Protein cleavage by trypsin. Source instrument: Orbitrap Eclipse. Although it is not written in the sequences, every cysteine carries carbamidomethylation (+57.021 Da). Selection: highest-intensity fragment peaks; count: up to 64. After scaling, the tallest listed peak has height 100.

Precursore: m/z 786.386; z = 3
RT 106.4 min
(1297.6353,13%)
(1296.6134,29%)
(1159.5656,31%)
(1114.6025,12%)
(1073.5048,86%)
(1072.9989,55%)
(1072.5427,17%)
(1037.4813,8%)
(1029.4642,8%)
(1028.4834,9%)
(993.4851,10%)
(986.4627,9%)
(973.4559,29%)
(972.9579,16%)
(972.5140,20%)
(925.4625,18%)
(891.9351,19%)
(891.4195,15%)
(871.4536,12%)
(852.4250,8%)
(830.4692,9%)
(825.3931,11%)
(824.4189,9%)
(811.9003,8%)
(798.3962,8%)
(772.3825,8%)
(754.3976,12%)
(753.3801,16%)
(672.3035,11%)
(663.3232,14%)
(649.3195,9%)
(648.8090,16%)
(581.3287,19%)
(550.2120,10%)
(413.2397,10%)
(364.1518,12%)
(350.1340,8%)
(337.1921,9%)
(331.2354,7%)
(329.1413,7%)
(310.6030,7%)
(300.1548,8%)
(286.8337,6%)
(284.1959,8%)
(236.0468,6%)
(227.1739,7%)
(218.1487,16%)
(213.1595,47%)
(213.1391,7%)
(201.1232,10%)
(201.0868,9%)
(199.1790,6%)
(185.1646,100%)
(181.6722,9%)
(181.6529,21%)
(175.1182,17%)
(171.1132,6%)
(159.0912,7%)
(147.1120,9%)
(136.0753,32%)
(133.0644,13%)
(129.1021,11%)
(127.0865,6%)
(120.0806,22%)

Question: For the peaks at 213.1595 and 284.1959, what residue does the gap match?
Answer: A difference of 71.0364 is observed; it matches alanine (A), residue mass 71.0371.

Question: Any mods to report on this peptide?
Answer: No modification to report.

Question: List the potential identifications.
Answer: LVAEYADIWHSFTAGDSYLAK [99%]

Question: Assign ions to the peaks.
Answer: y_1+ (147.1120) | y_2+ (218.1487) | y_3+ (331.2354) | y_5+ (581.3287) | y_7+ (753.3801) | y_8+ (824.4189) | y_9+ (925.4625) | y_10+ (1072.5427) | y_11+ (1159.5656) | y_12+ (1296.6134) | y_12++ (648.8090) | y_14++ (798.3962) | y_16++ (891.4195) | y_17++ (972.9579) | y_18++ (1037.4813) | y_19++ (1072.9989) | b_2+ (213.1595) | b_3+ (284.1959) | b_4+ (413.2397) | y_1-H2O+ (129.1021) | y_2-NH3+ (201.1232) | y_18-H2O++ (1028.4834) | a_2+ (185.1646) | int. VA (171.1132) | int. AE (201.0868) | int. VAE (300.1548) | int. YAD (350.1340) | int. AEY (364.1518) | imm F (120.0806) | imm Y (136.0753) | imm W (159.0912) | y_17++ iso1 (973.4559) | y_19++ iso1 (1073.5048)

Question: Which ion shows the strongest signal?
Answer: The identity of the m/z 185.1646 peak is a_2+: the first 2 residues (LV), charge 1+, minus CO.

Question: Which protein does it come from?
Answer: Possible oxidoreductase (Rv0044c, P71701), residues 176 to 196.

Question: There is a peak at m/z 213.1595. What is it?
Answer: The ion b_2+ gives the peak at m/z 213.1595; it corresponds to the first 2 residues (LV), charge 1+.